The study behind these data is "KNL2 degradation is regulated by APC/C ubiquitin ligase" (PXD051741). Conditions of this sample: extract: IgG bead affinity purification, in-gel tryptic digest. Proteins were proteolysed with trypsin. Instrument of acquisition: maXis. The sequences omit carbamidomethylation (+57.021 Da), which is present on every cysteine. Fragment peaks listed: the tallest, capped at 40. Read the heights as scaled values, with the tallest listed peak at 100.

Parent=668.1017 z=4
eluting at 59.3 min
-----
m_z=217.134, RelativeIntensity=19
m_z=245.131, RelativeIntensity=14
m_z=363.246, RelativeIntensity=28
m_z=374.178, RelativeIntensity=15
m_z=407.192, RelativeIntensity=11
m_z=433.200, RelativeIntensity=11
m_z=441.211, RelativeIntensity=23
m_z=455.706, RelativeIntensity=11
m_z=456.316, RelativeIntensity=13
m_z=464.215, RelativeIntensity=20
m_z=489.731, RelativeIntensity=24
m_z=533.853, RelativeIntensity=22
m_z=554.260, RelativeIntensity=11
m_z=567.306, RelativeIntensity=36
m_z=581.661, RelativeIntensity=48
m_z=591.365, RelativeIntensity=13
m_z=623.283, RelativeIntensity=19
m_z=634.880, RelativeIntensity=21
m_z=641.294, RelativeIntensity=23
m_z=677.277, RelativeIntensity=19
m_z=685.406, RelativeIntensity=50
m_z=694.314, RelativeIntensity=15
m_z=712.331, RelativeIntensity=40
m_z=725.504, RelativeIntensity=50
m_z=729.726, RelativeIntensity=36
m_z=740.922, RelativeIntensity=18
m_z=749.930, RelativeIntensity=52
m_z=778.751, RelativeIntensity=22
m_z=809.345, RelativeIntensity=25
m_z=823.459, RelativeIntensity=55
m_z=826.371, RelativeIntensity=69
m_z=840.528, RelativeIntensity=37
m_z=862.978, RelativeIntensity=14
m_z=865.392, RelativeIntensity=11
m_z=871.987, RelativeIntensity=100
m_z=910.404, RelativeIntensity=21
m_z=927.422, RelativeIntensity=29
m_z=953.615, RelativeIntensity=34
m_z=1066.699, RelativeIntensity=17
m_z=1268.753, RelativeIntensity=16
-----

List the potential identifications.
KYDFSANTPFETSDILDLRPVIK
Probability correct: 99%

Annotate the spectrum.
- 456.32: y(4)
- 725.50: y(6)
- 840.53: y(7)
- 953.62: y(8)
- 1066.70: y(9)
- 533.85: y(9)²⁺
- 591.37: y(10)²⁺
- 1268.75: y(11)
- 634.88: y(11)²⁺
- 685.41: y(12)²⁺
- 749.93: y(13)²⁺
- 823.46: y(14)²⁺
- 871.99: y(15)²⁺
- 581.66: y(15)³⁺
- 407.19: b(3)
- 554.26: b(4)
- 641.29: b(5)
- 712.33: b(6)
- 826.37: b(7)
- 927.42: b(8)
- 464.22: b(8)²⁺
- 740.92: y(13)-H2O²⁺
- 862.98: y(15)-H2O²⁺
- 623.28: b(5)-H2O
- 694.31: b(6)-H2O
- 809.35: b(7)-NH3
- 910.40: b(8)-NH3
- 455.71: b(8)-NH3²⁺
- 677.28: PFETSD internal

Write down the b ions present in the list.
b3, b4, b5, b6, b7 and b8.

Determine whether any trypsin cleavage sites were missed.
1, located after K1.